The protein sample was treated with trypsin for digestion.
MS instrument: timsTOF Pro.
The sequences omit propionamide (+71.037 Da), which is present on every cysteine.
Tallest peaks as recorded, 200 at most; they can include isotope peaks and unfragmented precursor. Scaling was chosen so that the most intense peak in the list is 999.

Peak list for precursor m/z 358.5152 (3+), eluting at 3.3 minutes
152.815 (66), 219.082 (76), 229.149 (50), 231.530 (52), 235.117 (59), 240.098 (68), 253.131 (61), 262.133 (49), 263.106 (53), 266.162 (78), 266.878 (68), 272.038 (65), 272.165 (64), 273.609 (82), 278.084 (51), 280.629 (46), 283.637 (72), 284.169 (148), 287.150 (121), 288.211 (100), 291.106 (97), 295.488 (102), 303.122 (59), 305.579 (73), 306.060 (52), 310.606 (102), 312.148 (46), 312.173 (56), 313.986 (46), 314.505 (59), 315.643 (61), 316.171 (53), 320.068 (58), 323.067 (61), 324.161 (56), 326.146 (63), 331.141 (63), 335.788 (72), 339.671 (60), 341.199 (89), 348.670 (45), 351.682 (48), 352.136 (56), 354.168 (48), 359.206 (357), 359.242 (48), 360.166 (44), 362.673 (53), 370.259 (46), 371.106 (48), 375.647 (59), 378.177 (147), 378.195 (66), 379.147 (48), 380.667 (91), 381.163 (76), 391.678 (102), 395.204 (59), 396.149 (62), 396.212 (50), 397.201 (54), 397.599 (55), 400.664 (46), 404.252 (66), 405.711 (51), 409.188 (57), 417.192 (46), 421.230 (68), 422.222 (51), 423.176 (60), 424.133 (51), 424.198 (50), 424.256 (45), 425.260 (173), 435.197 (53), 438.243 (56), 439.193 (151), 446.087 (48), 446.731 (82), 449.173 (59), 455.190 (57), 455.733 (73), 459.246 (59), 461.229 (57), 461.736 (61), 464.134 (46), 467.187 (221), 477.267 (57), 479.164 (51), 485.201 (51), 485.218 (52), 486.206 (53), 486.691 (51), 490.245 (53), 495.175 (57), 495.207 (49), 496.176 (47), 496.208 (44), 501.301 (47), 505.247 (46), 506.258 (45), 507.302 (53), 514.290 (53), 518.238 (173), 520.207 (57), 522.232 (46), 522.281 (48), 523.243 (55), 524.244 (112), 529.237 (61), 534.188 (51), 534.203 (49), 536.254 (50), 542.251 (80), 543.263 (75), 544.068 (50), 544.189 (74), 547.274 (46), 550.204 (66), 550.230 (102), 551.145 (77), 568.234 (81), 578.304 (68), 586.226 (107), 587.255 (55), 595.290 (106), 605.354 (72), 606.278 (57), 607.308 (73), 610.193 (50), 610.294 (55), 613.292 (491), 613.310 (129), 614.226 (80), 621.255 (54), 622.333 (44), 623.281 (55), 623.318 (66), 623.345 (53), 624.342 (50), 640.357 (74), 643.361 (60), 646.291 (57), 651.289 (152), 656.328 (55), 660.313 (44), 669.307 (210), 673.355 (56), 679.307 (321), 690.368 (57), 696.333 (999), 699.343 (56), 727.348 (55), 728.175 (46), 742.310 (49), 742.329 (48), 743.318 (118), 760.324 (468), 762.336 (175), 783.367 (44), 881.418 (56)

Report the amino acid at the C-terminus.
Lysine, i.e. K.

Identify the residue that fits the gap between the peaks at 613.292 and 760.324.
Taking the difference yields 147.032, in agreement with methionine (M) with oxidation, residue mass 147.035.

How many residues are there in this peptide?
Residue count: 9.

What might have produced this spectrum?
VTLM[Oxidation]AEEHK
Posterior probability: 0.95

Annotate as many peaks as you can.
y2-18 = 266.162; y2 = 284.169; y6-64^2 = 348.670; y6^2 = 380.667; y3-18 = 395.204; y4-18 = 524.244; y4 = 542.251; y5-18 = 595.290; y5 = 613.292; y6-18 = 742.310; y6 = 760.324

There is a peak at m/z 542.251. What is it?
The peak at m/z 542.251 is assigned to y4, which represents the last 4 residues (EEHK), charge 1+.

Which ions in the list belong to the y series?
y2, y4, y5 and y6.

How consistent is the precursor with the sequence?
Using the theoretical m/z of 358.5147, one obtains an error of +1.4 ppm.

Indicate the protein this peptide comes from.
Receptor-type tyrosine-protein phosphatase zeta (PTPRZ1, P23471), residues 2149 to 2157.